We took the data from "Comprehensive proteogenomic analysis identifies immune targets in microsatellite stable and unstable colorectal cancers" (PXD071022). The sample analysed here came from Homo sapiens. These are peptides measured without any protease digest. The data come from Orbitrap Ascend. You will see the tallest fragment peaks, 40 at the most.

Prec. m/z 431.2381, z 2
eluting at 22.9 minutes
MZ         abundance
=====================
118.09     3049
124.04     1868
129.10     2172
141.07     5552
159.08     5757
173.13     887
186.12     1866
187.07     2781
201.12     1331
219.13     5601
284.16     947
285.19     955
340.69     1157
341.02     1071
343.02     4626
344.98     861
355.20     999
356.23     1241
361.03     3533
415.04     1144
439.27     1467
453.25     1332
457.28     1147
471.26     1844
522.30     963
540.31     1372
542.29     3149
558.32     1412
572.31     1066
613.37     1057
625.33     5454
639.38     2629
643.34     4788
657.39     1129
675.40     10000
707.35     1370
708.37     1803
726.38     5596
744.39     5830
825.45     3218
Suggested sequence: GEGKVATTV
Probability correct: 0.99
Molecular formula: C36H64N10O14
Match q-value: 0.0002
Protein: Plasma protease C1 inhibitor (SERPING1, P05155)
Taxon: Homo sapiens
Precursor neutral mass: 860.462 Da
Order not shown by the fragments: G1-E2, G3-V5
Ion assignments: 118.09 [y1]; 159.08 [a2]; 186.12 [internal GK]; 187.07 [b2]; 201.12 [y2-H2O]; 219.13 [y2]; 285.19 [internal GKV]; 356.23 [internal GKVA]; 453.25 [b5-H2O]; 471.26 [b5]; 542.29 [b6]; 625.33 [b7-H2O]; 643.34 [b7]; 657.39 [y7-H2O]; 675.40 [y7]; 726.38 [b8-H2O]; 744.39 [b8]